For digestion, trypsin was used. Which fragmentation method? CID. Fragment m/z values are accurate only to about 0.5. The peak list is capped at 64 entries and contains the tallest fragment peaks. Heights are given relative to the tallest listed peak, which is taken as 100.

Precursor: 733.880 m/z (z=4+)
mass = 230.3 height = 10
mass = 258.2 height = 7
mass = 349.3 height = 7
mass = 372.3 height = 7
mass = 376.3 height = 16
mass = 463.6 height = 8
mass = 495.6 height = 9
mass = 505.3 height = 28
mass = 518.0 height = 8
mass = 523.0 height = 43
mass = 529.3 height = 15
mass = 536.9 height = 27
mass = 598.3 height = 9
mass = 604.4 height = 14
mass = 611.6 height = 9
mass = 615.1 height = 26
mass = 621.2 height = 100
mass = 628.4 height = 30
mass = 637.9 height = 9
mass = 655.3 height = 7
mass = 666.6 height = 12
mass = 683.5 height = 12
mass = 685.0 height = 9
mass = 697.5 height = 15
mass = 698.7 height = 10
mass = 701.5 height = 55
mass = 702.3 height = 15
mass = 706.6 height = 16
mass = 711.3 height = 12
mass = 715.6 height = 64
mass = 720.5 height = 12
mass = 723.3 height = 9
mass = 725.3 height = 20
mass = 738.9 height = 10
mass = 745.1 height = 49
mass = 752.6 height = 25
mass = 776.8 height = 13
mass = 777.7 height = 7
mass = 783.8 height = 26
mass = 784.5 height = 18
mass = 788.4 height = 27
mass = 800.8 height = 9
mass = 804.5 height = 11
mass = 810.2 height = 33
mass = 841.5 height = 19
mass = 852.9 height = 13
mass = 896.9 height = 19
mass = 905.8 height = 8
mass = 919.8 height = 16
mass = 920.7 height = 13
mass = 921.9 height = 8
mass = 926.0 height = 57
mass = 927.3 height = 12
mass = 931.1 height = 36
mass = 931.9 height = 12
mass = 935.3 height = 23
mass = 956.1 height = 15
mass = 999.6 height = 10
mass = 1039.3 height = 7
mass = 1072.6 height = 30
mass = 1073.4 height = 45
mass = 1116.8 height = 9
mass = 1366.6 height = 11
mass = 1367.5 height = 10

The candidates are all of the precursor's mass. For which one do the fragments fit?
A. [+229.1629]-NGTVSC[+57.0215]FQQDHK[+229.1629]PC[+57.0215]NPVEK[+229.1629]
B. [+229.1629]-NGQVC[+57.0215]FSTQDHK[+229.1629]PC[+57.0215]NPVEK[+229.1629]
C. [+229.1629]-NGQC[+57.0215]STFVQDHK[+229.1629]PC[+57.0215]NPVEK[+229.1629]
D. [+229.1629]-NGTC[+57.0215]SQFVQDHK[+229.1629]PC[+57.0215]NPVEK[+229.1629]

[+229.1629]-NGQVC[+57.0215]FSTQDHK[+229.1629]PC[+57.0215]NPVEK[+229.1629], choice B. b and y ions with a match: 22 for A, 30 for B, 22 for C and 21 for D.

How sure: 99%
Peak labels: b12^3 (621.2); y8^2 (715.6); y4 (701.5); b15^3 (745.1); y14^2 (1073.4); y9^3 (523.0); b12^2 (931.1); b17^3 (810.2); y7 (1072.6); b4 (628.4); y2 (505.3); y7^2 (536.9); b5 (788.4); y9^2 (783.8); b11^2 (752.6); y10^2 (841.5); y1 (376.3); b3 (529.3); y4+i (702.3); y12^2 (956.1); y3 (604.4); y4-18 (683.5); b10 (1366.6); y13^2 (999.6); b10+i (1367.5); y12^3 (637.9); b15^2 (1116.8); y11^2 (905.8)